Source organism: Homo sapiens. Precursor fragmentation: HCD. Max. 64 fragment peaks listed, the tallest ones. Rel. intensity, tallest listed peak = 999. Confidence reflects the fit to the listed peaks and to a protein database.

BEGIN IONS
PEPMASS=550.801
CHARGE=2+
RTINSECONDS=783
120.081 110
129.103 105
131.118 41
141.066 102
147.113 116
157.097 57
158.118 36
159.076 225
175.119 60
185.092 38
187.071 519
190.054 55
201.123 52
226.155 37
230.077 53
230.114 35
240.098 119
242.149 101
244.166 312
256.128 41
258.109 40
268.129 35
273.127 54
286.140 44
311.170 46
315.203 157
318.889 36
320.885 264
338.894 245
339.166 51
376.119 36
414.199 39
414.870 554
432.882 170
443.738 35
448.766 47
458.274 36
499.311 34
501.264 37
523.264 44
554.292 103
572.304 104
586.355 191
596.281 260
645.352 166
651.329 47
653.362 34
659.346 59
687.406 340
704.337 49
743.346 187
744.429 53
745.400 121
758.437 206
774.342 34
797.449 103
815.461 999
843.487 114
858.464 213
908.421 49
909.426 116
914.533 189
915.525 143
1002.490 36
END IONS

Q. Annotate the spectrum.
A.
147.11: y1
244.17: y2
315.20: y3
586.36: y6
687.41: y7
758.44: y8
815.46: y9
914.53: y10
187.07: b2
286.14: b3
414.20: b5
129.10: y1-18
226.16: y2-18
797.45: y9-18
448.77: y10-18^2
268.13: b3-18
159.08: a2
157.10: internal-VG
230.11: internal-GAT

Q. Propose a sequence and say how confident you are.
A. GEVGATSALAPK (very strong, 99%)

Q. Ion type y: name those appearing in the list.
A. y1, y2, y3, y6, y7, y8, y9 and y10.

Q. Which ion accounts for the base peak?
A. m/z 815.461 represents y9, namely the last 9 residues (GATSALAPK), charge 1+.

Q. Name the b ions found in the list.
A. b2, b3 and b5.